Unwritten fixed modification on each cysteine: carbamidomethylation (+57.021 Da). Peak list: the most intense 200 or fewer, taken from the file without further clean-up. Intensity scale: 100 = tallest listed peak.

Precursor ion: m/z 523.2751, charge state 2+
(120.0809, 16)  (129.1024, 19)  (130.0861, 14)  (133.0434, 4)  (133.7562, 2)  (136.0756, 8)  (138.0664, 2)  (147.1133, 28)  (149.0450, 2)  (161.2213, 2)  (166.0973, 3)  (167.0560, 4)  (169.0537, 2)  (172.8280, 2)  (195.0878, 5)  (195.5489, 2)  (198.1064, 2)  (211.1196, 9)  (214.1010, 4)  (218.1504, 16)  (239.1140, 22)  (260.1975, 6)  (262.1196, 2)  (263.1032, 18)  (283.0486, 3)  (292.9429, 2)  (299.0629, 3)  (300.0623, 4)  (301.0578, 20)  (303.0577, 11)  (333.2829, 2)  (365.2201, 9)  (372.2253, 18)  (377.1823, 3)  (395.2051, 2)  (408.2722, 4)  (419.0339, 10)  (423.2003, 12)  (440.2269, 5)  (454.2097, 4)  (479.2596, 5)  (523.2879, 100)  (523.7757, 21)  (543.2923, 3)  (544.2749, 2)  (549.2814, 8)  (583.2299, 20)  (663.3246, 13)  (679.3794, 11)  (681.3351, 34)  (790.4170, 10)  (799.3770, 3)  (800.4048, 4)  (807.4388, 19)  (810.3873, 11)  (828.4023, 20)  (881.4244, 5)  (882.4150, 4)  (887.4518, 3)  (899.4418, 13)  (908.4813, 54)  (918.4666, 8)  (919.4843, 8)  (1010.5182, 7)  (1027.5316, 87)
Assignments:
y1 147.1133
y2 218.1504
y3 365.2201
y4 479.2596
y6 679.3794
y7 807.4388
y8 908.4813
b2 239.1140
b4 454.2097
b6 681.3351
b7 828.4023
b8 899.4418
y1-H2O 129.1024
y1-NH3 130.0861
y7-NH3 790.4170
b5-H2O 549.2814
b6-H2O 663.3246
b7-H2O 810.3873
b8-H2O 881.4244
b8-NH3 882.4150
a2 211.1196
a7 800.4048
int. NF 262.1196
immonium F 120.0809
Possible peptides:
1. HTQSLNFAK [0.99]
PTMs: none | Mass error: +0.4 ppm | Intensity explained: 45% | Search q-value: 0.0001 | Source protein: ATP-dependent RNA helicase (LOC113492530, A0A7E5VC45) | Residues: 292-300 | Protein's organism: Trichoplusia ni | Neutral mass: 1044.536 Da

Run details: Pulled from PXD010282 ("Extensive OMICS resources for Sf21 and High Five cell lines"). Organisms in this study: Spodoptera frugiperda and Trichoplusia ni. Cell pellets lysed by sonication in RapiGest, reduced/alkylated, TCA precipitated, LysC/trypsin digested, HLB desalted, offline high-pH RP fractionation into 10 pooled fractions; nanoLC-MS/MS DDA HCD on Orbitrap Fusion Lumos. The sample: strain: High Five; material: cells; extract: tryptic peptides, high pH reversed-phase prefractionated; method: MaxQuant Andromeda peak list, HCD FTMS. Cleavage enzyme: trypsin. Where isotope peaks gave a fragment's charge, it was converted to its singly charged m/z.